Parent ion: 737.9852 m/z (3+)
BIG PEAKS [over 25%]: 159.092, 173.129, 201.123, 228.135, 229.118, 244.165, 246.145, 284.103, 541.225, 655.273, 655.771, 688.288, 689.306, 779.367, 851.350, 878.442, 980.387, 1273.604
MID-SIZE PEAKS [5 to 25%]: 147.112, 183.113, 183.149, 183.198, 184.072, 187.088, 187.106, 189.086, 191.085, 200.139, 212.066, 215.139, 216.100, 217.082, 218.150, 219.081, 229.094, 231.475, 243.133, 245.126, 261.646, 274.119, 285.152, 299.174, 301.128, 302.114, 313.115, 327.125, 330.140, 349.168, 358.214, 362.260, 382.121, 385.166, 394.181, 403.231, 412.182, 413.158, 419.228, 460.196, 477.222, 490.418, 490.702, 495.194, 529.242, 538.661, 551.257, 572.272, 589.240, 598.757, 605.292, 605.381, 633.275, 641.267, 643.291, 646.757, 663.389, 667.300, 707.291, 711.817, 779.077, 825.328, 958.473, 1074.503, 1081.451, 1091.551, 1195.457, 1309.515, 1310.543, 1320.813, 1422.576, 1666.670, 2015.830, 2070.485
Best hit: M[+15.9949]AGHQFYETNNIEDWNLN, probability 0.99
Modifications: oxidation on M1; Elemental formula: C96H134N26O33S; Monoisotopic mass: 2210.9327 Da; Explained intensity: 43%; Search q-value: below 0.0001; Neutral mass: 2210.934 Da
Fragment matches: imm. W at 159.092, a2 at 191.085, b2 at 219.081, y2-18 at 228.135, y2-17 at 229.118, y2 at 246.145, internal TNN at 330.140, a4 at 385.166, internal AGHQ at 394.181, b4 at 413.158, b5-64 at 477.222, b8^2 at 490.702, y4-17 at 529.242, b5 at 541.225, b10-18^2 at 589.240, y5-18 at 643.291, b11-17^2 at 646.757, b11^2 at 655.273, b11^2 13C at 655.771, b6 at 688.288, b12^2 at 711.817, b14-17^2 at 825.328, b7 at 851.350, b8 at 980.387, b9 at 1081.451, b11 at 1309.515, b14 at 1666.670

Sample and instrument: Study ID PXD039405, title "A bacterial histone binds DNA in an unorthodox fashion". Conditions of this sample: organism: Bdellovibrio bacteriovorus; material: cells; extract: whole cell extract; method: Q Exactive, HCD, 120 min gradient. Enzyme: trypsin. Ion dissociation was performed by HCD.